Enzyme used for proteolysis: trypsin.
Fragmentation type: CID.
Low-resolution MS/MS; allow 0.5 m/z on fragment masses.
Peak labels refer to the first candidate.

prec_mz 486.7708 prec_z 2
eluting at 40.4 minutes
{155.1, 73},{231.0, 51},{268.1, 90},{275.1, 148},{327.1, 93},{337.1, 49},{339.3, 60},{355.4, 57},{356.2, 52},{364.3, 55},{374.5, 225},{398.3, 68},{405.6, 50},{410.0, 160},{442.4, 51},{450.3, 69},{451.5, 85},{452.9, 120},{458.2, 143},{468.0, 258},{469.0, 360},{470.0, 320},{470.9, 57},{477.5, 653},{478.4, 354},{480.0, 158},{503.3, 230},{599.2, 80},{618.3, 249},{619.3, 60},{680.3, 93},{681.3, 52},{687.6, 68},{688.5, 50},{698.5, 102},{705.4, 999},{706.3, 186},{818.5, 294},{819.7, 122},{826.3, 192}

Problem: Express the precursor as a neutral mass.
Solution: Applying (m/z − 1.00728) × 2 yields 971.527 Da.

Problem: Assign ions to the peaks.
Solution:
| m/z | ion |
|---|---|
| 275.1 | y2 |
| 374.5 | y3 |
| 503.3 | y4 |
| 618.3 | y5 |
| 705.4 | y6 |
| 818.5 | y7 |
| 410.0 | y7^2 |
| 458.2 | y8^2 |
| 155.1 | b2 |
| 268.1 | b3 |
| 355.4 | b4 |
| 599.2 | b6 |
| 698.5 | b7 |
| 826.3 | b8 |
| 337.1 | b4-H2O |
| 680.3 | b7-H2O |
| 327.1 | a4 |
| 477.5 | p-H2O^2 |
| 619.3 | y5 13C |
| 681.3 | b7-H2O 13C |
| 706.3 | y6 13C |
| 819.7 | y7 13C |

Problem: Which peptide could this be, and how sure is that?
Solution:
1) GPISDEVKK: near certain, 99%

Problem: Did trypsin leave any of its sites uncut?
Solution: Cleavage did not occur after K8; the total is 1.

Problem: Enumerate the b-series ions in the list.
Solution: b2, b3, b4, b6, b7 and b8.

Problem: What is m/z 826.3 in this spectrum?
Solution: The ion b8 gives the peak at m/z 826.3; it corresponds to the first 8 residues (GPISDEVK), charge 1+.